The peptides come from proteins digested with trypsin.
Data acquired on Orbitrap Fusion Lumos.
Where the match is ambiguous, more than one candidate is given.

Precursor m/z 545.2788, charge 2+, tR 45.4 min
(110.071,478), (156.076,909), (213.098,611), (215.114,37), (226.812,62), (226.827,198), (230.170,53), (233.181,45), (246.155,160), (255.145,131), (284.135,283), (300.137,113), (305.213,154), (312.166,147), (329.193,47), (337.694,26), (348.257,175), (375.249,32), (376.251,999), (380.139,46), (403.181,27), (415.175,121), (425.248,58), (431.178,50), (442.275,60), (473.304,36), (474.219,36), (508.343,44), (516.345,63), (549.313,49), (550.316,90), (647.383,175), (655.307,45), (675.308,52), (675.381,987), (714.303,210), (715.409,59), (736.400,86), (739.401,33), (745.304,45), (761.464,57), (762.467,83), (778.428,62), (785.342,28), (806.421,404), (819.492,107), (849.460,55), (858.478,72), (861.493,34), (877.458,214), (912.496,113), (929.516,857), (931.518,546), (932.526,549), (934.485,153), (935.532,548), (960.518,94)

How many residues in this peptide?
Residues: 8.

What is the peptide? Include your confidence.
1. (tmtpro)-APAMMAGH (99%)

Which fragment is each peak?
  110.071 Imm-H
  156.076 y1
  213.098 y2
  284.135 y3
  300.137 PAM internal
  305.213 cleaved tag
  348.257 a1
  376.251 b1
  415.175 y4
  431.178 PAMM internal
  473.304 b2
  516.345 a3
  647.383 a4
  675.381 b4
  714.303 y7
  778.428 a5
  806.421 b5
  849.460 a6
  877.458 b6
  934.485 b7